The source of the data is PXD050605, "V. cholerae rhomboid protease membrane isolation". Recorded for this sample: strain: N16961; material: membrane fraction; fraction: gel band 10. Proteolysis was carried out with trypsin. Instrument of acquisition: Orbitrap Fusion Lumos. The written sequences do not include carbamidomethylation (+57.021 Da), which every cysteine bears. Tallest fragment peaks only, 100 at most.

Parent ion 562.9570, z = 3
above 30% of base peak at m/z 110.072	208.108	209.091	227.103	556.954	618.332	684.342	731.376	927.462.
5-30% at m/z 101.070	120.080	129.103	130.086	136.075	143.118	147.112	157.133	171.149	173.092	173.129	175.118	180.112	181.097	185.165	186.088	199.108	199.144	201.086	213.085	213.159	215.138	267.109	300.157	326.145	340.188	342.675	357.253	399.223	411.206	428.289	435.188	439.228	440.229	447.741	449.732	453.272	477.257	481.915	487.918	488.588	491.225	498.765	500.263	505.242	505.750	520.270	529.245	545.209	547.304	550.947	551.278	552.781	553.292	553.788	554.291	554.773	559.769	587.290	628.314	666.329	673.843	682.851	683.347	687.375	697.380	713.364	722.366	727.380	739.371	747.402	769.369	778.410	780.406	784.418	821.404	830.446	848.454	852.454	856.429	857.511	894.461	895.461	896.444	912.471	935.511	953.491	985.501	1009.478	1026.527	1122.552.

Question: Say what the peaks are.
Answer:
m/z 684.342: y6
m/z 731.376: y13++
m/z 556.954: precursor-H2O+++
m/z 618.332: y11++
m/z 227.103: int. PE
m/z 110.072: H immonium
m/z 208.108: b2-H2O
m/z 209.091: b2-NH3
m/z 487.918: y13+++
m/z 342.675: y6++
m/z 505.242: y9++
m/z 340.188: int. PEL
m/z 175.118: y1
m/z 1009.478: y9
m/z 683.347: y12++ isotope
m/z 821.404: y7
m/z 199.108: int. PE-CO
m/z 682.851: y12++
m/z 848.454: b8-H2O
m/z 587.290: y5
m/z 411.206: y7++
m/z 673.843: y12-H2O++
m/z 1122.552: y10
m/z 722.366: y13-H2O++
m/z 435.188: b4-NH3
m/z 326.145: int. STH
m/z 552.781: y10-H2O++
m/z 520.270: y14+++
m/z 500.263: y4
m/z 101.070: a1
m/z 666.329: y6-H2O
m/z 439.228: int. LSTH
m/z 985.501: b9-H2O
m/z 453.272: int. PELL
m/z 747.402: b7-H2O

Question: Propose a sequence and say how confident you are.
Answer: QPPELLSTHPSHSTR
Confidence: 99%